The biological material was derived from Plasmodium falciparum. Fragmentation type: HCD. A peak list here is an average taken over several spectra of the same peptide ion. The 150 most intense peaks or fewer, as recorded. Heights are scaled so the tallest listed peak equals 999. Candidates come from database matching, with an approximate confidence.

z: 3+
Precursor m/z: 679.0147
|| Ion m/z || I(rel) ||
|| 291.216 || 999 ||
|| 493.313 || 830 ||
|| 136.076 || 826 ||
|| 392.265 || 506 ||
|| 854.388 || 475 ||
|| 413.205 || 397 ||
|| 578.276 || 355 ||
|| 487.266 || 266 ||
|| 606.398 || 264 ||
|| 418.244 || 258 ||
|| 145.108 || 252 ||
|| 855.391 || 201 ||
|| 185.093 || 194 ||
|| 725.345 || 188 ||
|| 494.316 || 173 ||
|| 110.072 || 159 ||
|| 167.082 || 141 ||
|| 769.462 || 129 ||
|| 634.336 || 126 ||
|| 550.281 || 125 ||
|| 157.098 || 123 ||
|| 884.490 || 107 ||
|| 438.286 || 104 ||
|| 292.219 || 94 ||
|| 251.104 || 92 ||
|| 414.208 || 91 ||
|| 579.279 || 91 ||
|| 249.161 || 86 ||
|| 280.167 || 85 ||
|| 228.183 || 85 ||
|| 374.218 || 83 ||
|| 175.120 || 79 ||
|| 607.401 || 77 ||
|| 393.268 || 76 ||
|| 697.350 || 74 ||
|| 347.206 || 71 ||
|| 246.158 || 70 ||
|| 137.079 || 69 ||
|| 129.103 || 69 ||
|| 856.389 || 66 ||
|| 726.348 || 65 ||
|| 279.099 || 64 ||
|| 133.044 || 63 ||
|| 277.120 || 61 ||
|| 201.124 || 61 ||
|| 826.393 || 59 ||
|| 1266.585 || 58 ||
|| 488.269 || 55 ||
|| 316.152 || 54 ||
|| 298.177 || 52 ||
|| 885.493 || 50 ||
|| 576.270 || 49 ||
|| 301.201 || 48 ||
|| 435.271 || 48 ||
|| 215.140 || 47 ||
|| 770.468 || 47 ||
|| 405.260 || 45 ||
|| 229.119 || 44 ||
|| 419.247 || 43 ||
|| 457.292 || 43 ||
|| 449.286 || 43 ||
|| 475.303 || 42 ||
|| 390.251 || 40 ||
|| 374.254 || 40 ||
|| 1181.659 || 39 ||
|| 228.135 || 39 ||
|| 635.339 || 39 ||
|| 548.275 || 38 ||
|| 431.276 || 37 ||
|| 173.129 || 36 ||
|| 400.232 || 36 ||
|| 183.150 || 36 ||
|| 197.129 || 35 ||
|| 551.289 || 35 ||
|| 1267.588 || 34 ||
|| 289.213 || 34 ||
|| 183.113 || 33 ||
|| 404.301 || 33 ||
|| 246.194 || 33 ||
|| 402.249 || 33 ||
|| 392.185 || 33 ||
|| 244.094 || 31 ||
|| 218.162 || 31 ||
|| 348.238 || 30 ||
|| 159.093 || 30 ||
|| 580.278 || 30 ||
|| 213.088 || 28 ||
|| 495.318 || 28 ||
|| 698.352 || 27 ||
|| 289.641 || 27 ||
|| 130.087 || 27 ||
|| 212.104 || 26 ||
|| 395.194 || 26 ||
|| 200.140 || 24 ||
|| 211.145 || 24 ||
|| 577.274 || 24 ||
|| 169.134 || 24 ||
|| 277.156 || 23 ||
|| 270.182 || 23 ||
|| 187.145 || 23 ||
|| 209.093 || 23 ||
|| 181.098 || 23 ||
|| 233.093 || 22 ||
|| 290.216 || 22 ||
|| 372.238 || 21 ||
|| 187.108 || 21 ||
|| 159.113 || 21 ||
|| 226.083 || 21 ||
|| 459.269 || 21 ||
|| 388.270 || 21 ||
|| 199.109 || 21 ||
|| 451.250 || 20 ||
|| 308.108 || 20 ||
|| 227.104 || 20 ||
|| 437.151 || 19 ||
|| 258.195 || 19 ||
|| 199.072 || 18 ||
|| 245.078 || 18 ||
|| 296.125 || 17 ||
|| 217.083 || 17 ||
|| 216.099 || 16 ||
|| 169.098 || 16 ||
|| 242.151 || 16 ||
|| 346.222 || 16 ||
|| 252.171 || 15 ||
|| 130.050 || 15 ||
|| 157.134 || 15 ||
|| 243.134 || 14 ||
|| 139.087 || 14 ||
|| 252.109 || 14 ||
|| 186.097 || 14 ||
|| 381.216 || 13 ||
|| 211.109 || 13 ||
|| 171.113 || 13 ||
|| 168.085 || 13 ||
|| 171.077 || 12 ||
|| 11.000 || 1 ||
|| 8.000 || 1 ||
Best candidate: [+144.1021]-TTAC[+57.0215]FEPSLDYITTK[+144.1021]
Conf.: 99%
Lower-ranked matches: none in contention
Modified residues: an iTRAQ 4-plex tag on the N-terminus, carbamidomethylation on C4 and an iTRAQ 4-plex tag on K15 | Molecular formula: C85[13C]6H143N19[15N]2O29S | Explained intensity: 79% | Cleavages seen: 12 of 14 | Residues the ladder does not order: P7-L9
Annotation: C(cam) immonium = 133.044 | Y immonium = 136.076 | Y immonium+i = 137.079 | whole tag = 145.108 | PS-CO internal = 157.098 | PS-H2O internal = 167.082 | PS-H2O internal+i = 168.085 | SL-CO internal = 173.129 | SL-H2O internal = 183.113 | PS internal = 185.093 | PS internal+i = 186.097 | IT-CO internal = 187.145 | IT-H2O internal = 197.129 | EP-CO internal = 199.109 | SL internal = 201.124 | EP-H2O internal = 209.093 | IT internal = 215.140 | a1 = 218.162 | EP internal = 227.104 | LD internal = 229.119 | b1 = 246.158 | YI-CO internal = 249.161 | DY-CO internal = 251.104 | DY-CO internal+i = 252.109 | FE internal = 277.120 | YI internal = 277.156 | DY internal = 279.099 | PSL-H2O internal = 280.167 | y1 = 291.216 | y1+i = 292.219 | PSL internal = 298.177 | C[+57.0215]F internal = 308.108 | SLD internal = 316.152 | b2 = 347.206 | y2-H2O = 374.254 | a3 = 390.251 | LDY internal = 392.185 | y2 = 392.265 | y2+i = 393.268 | b3-H2O = 400.232 | PSLD internal = 413.205 | PSLD internal+i = 414.208 | b3 = 418.244 | b3+i = 419.247 | C[+57.0215]FE internal = 437.151 | y3-H2O = 475.303 | y3 = 493.313 | y3+i = 494.316 | y3+2i = 495.318 | a4 = 550.281 | a4+i = 551.289 | PSLDY internal = 576.270 | PSLDY internal+i = 577.274 | b4 = 578.276 | b4+i = 579.279 | b4+2i = 580.278 | y4 = 606.398 | y4+i = 607.401 | a5 = 697.350 | a5+i = 698.352 | b5 = 725.345 | b5+i = 726.348 | y5 = 769.462 | y5+i = 770.468 | a6 = 826.393 | b6 = 854.388 | b6+i = 855.391 | b6+2i = 856.389 | y6 = 884.490 | y6+i = 885.493 | y9 = 1181.659 | b10 = 1266.585 | b10+i = 1267.588